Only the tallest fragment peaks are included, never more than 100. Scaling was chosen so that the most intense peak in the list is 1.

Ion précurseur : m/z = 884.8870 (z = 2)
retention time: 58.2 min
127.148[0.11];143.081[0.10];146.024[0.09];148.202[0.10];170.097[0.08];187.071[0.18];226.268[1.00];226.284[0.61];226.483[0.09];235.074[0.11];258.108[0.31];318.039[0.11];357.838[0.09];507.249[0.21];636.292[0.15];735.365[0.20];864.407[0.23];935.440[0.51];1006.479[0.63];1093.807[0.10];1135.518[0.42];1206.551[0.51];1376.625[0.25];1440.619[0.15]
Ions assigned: 507.25 = y5+ | 636.29 = y6+ | 735.37 = y7+ | 864.41 = y8+ | 935.44 = y9+ | 1006.48 = y10+ | 1135.52 = y11+ | 1206.55 = y12+ | 1440.62 = y14+ | 187.07 = b2+ | 258.11 = b3+ | 1376.63 = y14-CH4SO+ | 143.08 = internal-AA | 235.07 = internal-SM[Oxidation]
Proposed peptide: DAAASM[Oxidation]AEAAEVEASSSR
Conf.: confident, 99%
Modifications: oxidation on M6
Theoretical neutral mass: 1767.7581 Da
Mass error: +0.7 ppm
Explained intensity: 62%
Protein: Kinesin motor domain-containing protein (CHLRE_13g588600v5, A0A2K3D0X3)
Protein positions: 771-788
Protein's organism: Chlamydomonas reinhardtii
Precursor neutral mass: 1767.759 Da

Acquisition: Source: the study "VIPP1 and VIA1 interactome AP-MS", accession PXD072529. The study covers Synechocystis sp. PCC 6803 and Chlamydomonas reinhardtii. Sample conditions: extract: co-immunoprecipitation eluate, in-gel trypsin digest. Enzyme used for proteolysis: trypsin. The data were collected using HCD fragmentation.